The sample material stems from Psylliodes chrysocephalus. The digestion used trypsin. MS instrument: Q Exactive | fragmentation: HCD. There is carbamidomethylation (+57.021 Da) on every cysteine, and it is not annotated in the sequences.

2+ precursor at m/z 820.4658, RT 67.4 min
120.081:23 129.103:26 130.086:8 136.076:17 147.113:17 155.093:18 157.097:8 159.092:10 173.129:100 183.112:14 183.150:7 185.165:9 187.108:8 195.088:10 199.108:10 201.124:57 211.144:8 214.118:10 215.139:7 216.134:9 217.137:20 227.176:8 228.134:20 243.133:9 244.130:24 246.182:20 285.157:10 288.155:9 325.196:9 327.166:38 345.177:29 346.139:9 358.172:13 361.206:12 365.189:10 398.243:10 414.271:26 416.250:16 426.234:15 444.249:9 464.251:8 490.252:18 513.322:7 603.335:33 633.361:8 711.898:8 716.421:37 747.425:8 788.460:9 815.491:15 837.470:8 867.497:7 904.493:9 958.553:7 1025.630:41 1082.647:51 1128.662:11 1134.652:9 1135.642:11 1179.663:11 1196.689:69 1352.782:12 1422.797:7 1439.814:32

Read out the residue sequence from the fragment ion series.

The precursor, m/z 820.4658 with charge state 2+, has neutral mass 1638.917 Da.

y series, C-terminal residue first, counted from water plus a proton (19.018):
y1 147.113: +128.095 = K
y2 246.182: +99.069 = V
y3 361.206: +115.024 = D
y4 490.252: +129.046 = E
y5 603.335: +113.083 = L/I
y6 716.421: +113.086 = L/I
y7 815.491: +99.070 = V
y9 1025.630: +210.139 = a gap that may be L/I + P (this step gives no order)
y10 1082.647: +57.017 = G
y11 1196.689: +114.042 = N
y ion 1352.782: +156.093 = a gap that may be R, or G + V (this step gives no order)
y ion 1439.814: +87.032 = S
Delta (MH+ - last y): 200.11 = a gap that may be L/I + S, or T + V (this step gives no order)

b-ion series, N-terminus onward, starting at 1.007 (a proton):
b2 201.124: +200.117 = a gap that may be L/I + S, or T + V (this step gives no order)
b3 288.155: +87.031 = S
b4 345.177: +57.022 = G
b5 444.249: +99.072 = V

Together the steps give [200.117]SGVNG[210.139]VLLEDVK, with each open stretch written as its mass. Leu and Ile weigh the same, so both are written L.

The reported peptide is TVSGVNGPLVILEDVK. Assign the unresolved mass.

Gap 200.117 -> TV (200.116)
Gap 210.139 -> PL (210.137)
Calculated mass 1638.919 Da; observed 1638.917 Da.

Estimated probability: 0.99
Labelled peaks: {"129.103": "y(1)-H2O", "130.086": "y(1)-NH3", "147.113": "y(1)", "157.097": "GV internal", "173.129": "a(2)", "183.112": "b(2)-H2O", "183.150": "PL-CO internal", "187.108": "VS internal", "201.124": "b(2)", "211.144": "PL internal", "214.118": "VN internal", "215.139": "LE-CO internal", "227.176": "IL internal", "243.133": "LE internal", "244.130": "VSG internal", "246.182": "y(2)", "288.155": "b(3)", "327.166": "b(4)-H2O", "345.177": "b(4)", "358.172": "SGVN internal", "361.206": "y(3)", "416.250": "a(5)", "426.234": "b(5)-H2O", "444.249": "b(5)", "490.252": "y(4)", "513.322": "y(9)^2", "603.335": "y(5)", "711.898": "y(14)-NH3^2", "716.421": "y(6)", "815.491": "y(7)", "1025.630": "y(9)", "1082.647": "y(10)", "1179.663": "y(11)-NH3", "1196.689": "y(11)", "1352.782": "y(13)", "1422.797": "y(14)-NH3", "1439.814": "y(14)"}